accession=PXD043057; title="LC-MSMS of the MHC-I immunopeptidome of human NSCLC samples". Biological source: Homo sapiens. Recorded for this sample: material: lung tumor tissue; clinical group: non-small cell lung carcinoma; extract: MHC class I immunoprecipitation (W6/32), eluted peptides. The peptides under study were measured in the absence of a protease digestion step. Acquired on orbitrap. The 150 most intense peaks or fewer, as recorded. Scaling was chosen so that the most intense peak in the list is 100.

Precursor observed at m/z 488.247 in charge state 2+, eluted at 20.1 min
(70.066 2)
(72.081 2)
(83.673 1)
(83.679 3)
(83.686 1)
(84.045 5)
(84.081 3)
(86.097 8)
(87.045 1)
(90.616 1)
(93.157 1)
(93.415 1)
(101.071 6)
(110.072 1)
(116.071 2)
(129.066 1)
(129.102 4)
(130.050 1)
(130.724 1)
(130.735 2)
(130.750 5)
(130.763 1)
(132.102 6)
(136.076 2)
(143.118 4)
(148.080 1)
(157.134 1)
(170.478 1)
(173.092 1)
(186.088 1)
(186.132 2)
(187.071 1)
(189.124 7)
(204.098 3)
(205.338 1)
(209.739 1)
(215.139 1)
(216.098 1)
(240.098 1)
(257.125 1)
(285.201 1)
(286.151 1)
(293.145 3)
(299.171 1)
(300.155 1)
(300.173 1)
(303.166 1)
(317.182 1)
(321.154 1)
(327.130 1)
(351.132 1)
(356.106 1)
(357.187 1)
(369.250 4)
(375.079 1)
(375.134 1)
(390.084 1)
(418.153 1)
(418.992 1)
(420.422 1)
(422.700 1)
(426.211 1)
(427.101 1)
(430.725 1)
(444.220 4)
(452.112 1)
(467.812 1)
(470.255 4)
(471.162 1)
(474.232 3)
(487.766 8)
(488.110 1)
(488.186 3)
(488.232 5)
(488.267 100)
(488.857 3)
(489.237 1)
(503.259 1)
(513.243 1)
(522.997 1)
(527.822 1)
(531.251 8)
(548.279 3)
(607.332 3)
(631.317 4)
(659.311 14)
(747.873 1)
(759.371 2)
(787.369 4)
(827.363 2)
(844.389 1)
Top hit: REASSQQGL, probability 99%
Modified residues: none
Molecular formula: C38H66N14O16
Bond coverage: 7 of 8
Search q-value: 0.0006
Protein match: Src substrate cortactin (CTTN, Q14247)
Species: Homo sapiens
Peaks accounted for: y1 132.102, y2 189.124, y3 317.182, b2 286.151, b3 357.187, b4 444.220, b5 531.251, b6 659.311, b7 787.369, b8 844.389, b8(2+) 422.700, y3-H2O 299.171, y3-NH3 300.155, b4-H2O 426.211, b5-H2O 513.243, b5-H2O(2+) 257.125, b6-H2O(2+) 321.154, b8-NH3 827.363, a5 503.259, a6 631.317, a7 759.371, imm E-H2O 84.045, imm L/I 86.097, imm Q 101.071, y3-H2O iso1 300.173